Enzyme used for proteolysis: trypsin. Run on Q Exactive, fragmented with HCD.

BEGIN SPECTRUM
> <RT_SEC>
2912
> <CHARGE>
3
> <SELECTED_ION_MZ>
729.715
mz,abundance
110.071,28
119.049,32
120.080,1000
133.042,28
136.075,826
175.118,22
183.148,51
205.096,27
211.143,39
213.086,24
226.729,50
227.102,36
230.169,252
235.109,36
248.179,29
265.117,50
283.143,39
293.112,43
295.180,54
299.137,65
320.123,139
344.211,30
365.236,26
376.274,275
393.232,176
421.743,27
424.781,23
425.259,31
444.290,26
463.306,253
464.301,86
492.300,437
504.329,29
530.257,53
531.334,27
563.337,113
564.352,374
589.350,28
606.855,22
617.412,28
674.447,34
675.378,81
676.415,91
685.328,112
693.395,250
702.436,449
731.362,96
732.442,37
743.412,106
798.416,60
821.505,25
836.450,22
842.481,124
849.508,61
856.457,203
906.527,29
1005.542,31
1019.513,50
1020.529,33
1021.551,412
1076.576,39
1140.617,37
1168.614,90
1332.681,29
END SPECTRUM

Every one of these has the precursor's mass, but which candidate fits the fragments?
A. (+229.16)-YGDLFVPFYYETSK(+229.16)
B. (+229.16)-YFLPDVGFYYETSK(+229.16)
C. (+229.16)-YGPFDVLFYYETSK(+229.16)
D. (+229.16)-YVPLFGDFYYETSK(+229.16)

Candidate D: (+229.16)-YVPLFGDFYYETSK(+229.16). Compare the matched b and y ions: 9 for A, 9 for B, 9 for C and 14 for D.

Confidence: 99%
Identified fragments:
mz,ion
120.080,immonium F
136.075,immonium Y
183.148,int PL-28
205.096,int FG
211.143,int PL
230.169,intact tag
265.117,int YE-28
293.112,int YE
320.123,int FGD
365.236,a1
376.274,y1
393.232,b1
463.306,y2
464.301,a2
492.300,b2
530.257,int PLFGD
564.352,y3
589.350,b3
674.447,a4
675.378,y4-18
693.395,y4
702.436,b4
821.505,a5
849.508,b5
856.457,y5
906.527,b6
1019.513,y6
1020.529,y6 iso1
1021.551,b7
1140.617,a8
1168.614,b8